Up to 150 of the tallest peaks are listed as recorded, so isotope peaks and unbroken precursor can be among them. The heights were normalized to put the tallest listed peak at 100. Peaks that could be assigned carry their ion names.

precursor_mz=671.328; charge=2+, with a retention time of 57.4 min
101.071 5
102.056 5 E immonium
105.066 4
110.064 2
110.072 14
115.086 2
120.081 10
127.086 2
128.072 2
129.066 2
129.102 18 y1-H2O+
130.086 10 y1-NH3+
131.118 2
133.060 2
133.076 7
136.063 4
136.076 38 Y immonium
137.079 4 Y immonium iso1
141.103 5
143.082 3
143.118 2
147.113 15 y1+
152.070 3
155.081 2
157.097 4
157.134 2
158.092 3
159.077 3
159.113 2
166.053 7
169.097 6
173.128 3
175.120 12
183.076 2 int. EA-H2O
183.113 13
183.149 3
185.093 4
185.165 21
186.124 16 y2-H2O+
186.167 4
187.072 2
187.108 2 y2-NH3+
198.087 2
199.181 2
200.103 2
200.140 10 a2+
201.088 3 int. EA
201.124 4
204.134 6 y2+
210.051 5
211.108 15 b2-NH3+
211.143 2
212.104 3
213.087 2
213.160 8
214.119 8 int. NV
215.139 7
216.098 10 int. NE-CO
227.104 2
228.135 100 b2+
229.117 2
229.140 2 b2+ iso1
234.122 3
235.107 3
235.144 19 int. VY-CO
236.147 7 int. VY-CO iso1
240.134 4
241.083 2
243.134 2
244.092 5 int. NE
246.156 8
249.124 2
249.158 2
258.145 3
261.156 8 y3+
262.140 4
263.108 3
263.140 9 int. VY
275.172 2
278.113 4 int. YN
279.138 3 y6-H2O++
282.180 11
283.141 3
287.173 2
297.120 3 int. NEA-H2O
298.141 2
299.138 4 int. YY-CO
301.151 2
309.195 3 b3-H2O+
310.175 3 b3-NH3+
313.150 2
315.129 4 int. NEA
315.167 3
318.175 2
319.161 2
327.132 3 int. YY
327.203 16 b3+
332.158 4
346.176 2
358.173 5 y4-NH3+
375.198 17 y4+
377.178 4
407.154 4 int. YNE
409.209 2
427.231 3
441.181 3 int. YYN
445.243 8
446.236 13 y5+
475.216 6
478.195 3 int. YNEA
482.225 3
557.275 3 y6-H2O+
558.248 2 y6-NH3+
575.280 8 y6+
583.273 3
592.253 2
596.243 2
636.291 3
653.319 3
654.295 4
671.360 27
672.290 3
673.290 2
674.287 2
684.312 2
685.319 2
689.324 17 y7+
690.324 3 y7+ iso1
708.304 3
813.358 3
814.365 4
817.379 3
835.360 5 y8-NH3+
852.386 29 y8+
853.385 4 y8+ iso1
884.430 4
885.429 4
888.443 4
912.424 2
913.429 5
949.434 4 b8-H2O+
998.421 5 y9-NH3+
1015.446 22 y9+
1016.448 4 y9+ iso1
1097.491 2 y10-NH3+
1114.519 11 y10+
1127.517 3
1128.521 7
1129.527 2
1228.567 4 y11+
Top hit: INVYYNEANGGK
Probability correct: 99%
PTMs: none
Chemical formula: C59H88N16O20
Intensity explained: 56%
Protein: Tubulin beta chain (ben-1, Q18817)
Taxon: Caenorhabditis elegans
Order not fixed by the main ion series: none
Looks chimeric with: LVSQVETTYGDK (2+, m/z 670.34): 213.160 b2+, 262.140 y2+, 319.161 y3+, 482.225 y4+, 583.273 y5+, 813.358 y7+, 1127.517 y10+

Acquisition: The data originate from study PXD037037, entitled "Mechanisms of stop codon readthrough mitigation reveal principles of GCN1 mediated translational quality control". Species listed for the study: Caenorhabditis elegans and Homo sapiens. The digesting enzyme was trypsin. The instrument in this experiment was Q Exactive HF; ions were fragmented by HCD.